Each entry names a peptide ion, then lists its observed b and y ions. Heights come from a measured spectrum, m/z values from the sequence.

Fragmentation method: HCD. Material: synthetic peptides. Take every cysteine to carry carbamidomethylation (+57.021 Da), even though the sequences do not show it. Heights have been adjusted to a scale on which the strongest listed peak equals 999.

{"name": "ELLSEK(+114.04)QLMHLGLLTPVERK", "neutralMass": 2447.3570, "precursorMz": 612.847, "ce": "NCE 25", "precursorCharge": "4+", "mz": [628.378, 698.389, 314.692, 736.084, 243.134, 803.935, 860.477, 626.365, 365.216, 729.425, 631.883, 911.001, 338.210, 669.379, 356.218, 531.325, 697.403, 432.257, 747.393, 753.945, 147.113, 303.214, 506.811, 817.974, 465.271, 528.290, 545.652, 572.293, 718.882], "intensity": [999, 769, 739, 709, 300, 200, 180, 150, 130, 130, 100, 100, 90, 90, 80, 80, 80, 70, 50, 50, 40, 40, 40, 40, 30, 30, 30, 30, 30], "ann": ["y5", "y17+++", "y5++", "y18+++", "b2", "b13++", "b14++", "y15+++", "y6++", "y6", "y11++", "b15++", "y9+++", "y16+++", "b3", "y4", "y12++", "y3", "b12++", "y13++", "y1", "y2", "y9++", "y14++", "y12+++", "b8++", "y14+++", "b5", "b11++"]}

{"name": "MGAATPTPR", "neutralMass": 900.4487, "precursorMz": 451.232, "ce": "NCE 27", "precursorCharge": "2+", "mz": [470.272, 770.416, 571.320, 642.357, 260.106, 189.069, 713.394, 331.143, 175.119, 286.164, 385.711, 432.191, 272.172, 235.640], "intensity": [999, 779, 539, 509, 450, 410, 300, 100, 70, 70, 70, 70, 50, 40], "ann": ["y4", "y8", "y5", "y6", "b3", "b2", "y7", "b4", "y1", "y5++", "y8++", "b5", "y2", "y4++"]}

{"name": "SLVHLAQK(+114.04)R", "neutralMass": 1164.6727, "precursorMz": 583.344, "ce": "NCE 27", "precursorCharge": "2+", "mz": [433.751, 616.353, 729.437, 483.286, 866.495, 437.251, 550.335, 201.123, 545.315, 965.564, 621.372, 417.257, 175.119, 539.828, 300.192, 991.568, 749.430], "intensity": [999, 619, 549, 440, 420, 330, 220, 200, 140, 110, 70, 60, 50, 50, 40, 40, 30], "ann": ["y6++", "y4", "y5", "y7++", "y6", "b4", "b5", "b2", "y3", "y7", "b6", "y2", "y1", "y8++", "b3", "b8", "b7"]}

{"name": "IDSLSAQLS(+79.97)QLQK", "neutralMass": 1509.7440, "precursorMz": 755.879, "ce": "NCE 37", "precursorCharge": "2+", "mz": [229.118, 316.150, 147.113, 275.171, 388.255, 1282.640, 683.312, 995.492], "intensity": [999, 789, 589, 220, 160, 150, 110, 90], "ann": ["b2", "b3", "y1", "y2", "y3", "y11", "y5", "y8"]}

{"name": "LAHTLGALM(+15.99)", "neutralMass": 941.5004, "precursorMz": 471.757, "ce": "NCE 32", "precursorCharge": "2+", "mz": [166.053, 664.378, 279.137, 593.341, 322.187, 423.235, 777.462, 536.319], "intensity": [999, 360, 180, 140, 100, 80, 60, 50], "ann": ["y1", "b7", "y2", "b6", "b3", "b4", "b8", "b5"]}

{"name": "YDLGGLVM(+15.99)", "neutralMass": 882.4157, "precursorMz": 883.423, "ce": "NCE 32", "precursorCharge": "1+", "mz": [265.122, 166.053, 506.225, 619.309, 279.098, 378.206, 392.182, 435.227, 449.203, 718.377, 492.249, 720.360], "intensity": [999, 669, 400, 350, 170, 120, 100, 90, 90, 70, 60, 10], "ann": ["y2", "y1", "b5", "b6", "b2", "y3", "b3", "y4", "b4", "b7", "y5", "y7"]}

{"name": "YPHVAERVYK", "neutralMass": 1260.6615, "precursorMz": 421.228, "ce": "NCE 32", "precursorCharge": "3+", "mz": [501.280, 765.425, 864.494, 432.751, 549.806, 261.123, 147.113, 383.216, 694.388, 476.754, 310.176, 398.182, 565.346, 558.285, 1001.553, 283.176, 427.219, 347.698, 409.245, 952.500], "intensity": [999, 799, 579, 390, 310, 240, 160, 150, 120, 100, 90, 50, 50, 40, 40, 30, 30, 20, 20, 20], "ann": ["y8++", "y6", "y7", "y7++", "y9++", "b2", "y1", "y6++", "y5", "b8++", "y2", "b3", "y4", "b9++", "y8", "y4++", "b7++", "y5++", "y3", "b8"]}

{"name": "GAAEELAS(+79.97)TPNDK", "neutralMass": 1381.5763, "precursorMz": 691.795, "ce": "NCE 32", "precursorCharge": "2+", "mz": [473.235, 200.103, 574.283, 147.113, 129.066, 329.146, 925.403, 741.281, 376.183, 262.140, 458.188], "intensity": [999, 500, 290, 280, 260, 250, 180, 170, 140, 110, 90], "ann": ["y4", "b3", "y5", "y1", "b2", "b4", "y8", "y6", "y3", "y2", "b5"]}

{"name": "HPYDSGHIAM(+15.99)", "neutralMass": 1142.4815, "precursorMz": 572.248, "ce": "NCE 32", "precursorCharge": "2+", "mz": [397.664, 657.263, 235.119, 237.090, 794.322, 166.053, 909.377, 1006.430, 503.719, 746.314, 454.206, 489.725, 907.406, 329.135, 350.174, 631.287, 487.233, 513.209, 544.255, 978.443], "intensity": [999, 849, 839, 739, 619, 589, 230, 220, 200, 170, 160, 160, 120, 100, 90, 90, 60, 60, 40, 30], "ann": ["b7++", "b6", "b2", "y2", "b7", "y1", "y8", "y9", "y9++", "y7", "b8++", "b9++", "b8", "b6++", "y3", "y6", "y4", "b4", "y5", "b9"]}

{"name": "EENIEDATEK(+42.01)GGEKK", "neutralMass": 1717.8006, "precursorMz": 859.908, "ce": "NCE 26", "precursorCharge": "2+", "mz": [1233.596, 730.865, 1104.553, 989.526, 373.135, 688.399, 918.489, 518.293, 795.386, 486.219, 817.441, 1346.680, 275.208, 617.302, 673.844, 147.113, 259.092, 615.262, 461.272, 1460.723], "intensity": [999, 629, 609, 440, 380, 270, 270, 220, 210, 180, 170, 140, 130, 120, 110, 60, 60, 60, 50, 40], "ann": ["y11", "y13++", "y10", "y9", "b3", "y6", "y8", "y5", "y14++", "b4", "y7", "y12", "y2", "y11++", "y12++", "y1", "b2", "b5", "y4", "y13"]}

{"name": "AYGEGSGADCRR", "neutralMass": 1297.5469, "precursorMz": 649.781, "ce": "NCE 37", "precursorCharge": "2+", "mz": [439.698, 491.251, 175.119, 235.108, 292.129, 532.731, 614.262, 367.672, 504.220, 411.188, 808.311, 1124.443, 421.172, 1064.454, 878.390], "intensity": [999, 749, 714, 642, 606, 535, 500, 143, 143, 107, 107, 107, 71, 71, 36], "ann": ["y8++", "y3", "y1", "b2", "b3", "y10++", "y11++", "y6++", "y9++", "y7++", "b9", "b11", "b4", "y10", "y8"]}

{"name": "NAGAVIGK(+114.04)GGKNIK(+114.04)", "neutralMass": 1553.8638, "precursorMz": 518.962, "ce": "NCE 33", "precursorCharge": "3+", "mz": [730.421, 261.156, 1029.580, 186.087, 571.836, 243.109, 515.294, 685.399, 656.888, 673.399, 486.783, 314.146, 972.559, 374.240, 488.283, 621.370, 616.378, 720.918, 1142.664], "intensity": [999, 839, 839, 679, 430, 410, 410, 340, 310, 280, 260, 250, 240, 190, 190, 170, 160, 150, 140], "ann": ["y6", "y1", "y8", "b2", "y9++", "b3", "y8++", "y12++", "y11++", "y5", "y7++", "b4", "y7", "y2", "y3", "y10++", "y4", "y13++", "y9"]}

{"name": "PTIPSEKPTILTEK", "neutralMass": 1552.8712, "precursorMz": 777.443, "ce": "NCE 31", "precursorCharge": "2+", "mz": [1242.694, 621.851, 199.108, 801.472, 678.393, 312.192, 377.203, 753.414, 929.567, 147.113, 1145.641, 490.287, 276.155, 1058.609, 1355.778, 573.324, 728.917, 1064.599, 603.371, 625.319, 704.419, 1177.683, 1278.730, 1407.773], "intensity": [999, 709, 529, 300, 190, 180, 160, 110, 110, 100, 90, 70, 60, 40, 40, 30, 30, 30, 20, 20, 20, 20, 20, 20], "ann": ["y11", "y11++", "b2", "y7", "y12++", "b3", "y3", "b7", "y8", "y1", "y10", "y4", "y2", "y9", "y12", "y10++", "y13++", "b10", "y5", "b6", "y6", "b11", "b12", "b13"]}

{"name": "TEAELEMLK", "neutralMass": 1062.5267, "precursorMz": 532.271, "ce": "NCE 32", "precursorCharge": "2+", "mz": [833.444, 231.098, 633.364, 391.237, 762.407, 520.280, 260.197, 147.113, 302.135, 962.486, 431.177], "intensity": [999, 819, 270, 220, 210, 170, 140, 120, 110, 90, 30], "ann": ["y7", "b2", "y5", "y3", "y6", "y4", "y2", "y1", "b3", "y8", "b4"]}